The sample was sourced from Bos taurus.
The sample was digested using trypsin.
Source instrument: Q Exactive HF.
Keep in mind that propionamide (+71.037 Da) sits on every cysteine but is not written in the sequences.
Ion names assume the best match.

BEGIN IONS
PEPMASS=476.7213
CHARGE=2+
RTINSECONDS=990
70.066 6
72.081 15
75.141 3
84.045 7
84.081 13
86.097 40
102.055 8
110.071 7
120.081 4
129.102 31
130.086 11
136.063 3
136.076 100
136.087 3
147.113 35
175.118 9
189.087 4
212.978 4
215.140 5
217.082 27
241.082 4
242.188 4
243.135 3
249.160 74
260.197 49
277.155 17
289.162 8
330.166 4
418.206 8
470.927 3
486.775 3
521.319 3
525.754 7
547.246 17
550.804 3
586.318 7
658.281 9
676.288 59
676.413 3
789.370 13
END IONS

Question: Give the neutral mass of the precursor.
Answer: It comes to 951.428 Da, via (m/z − 1.00728) × 2.

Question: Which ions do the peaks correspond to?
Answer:
m/z 84.045: imm(E-H2O)
m/z 86.097: imm(L/I)
m/z 102.055: imm(E)
m/z 136.076: imm(Y)
m/z 175.118: y1
m/z 215.140: int(LE-CO)
m/z 243.135: int(LE)
m/z 249.160: a2
m/z 277.155: b2
m/z 289.162: y2
m/z 418.206: y3
m/z 547.246: y4
m/z 658.281: y5-H2O
m/z 676.288: y5
m/z 789.370: y6

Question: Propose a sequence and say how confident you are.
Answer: YLEEENR
Confidence: secure

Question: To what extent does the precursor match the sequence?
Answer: We calculate m/z 476.7222, so the error is -1.8 ppm.

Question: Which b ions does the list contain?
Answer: b2.

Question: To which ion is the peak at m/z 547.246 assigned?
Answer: You are looking at y4 at m/z 547.246, which corresponds to the last 4 residues (EENR), charge 1+.

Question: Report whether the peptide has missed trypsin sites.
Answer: None.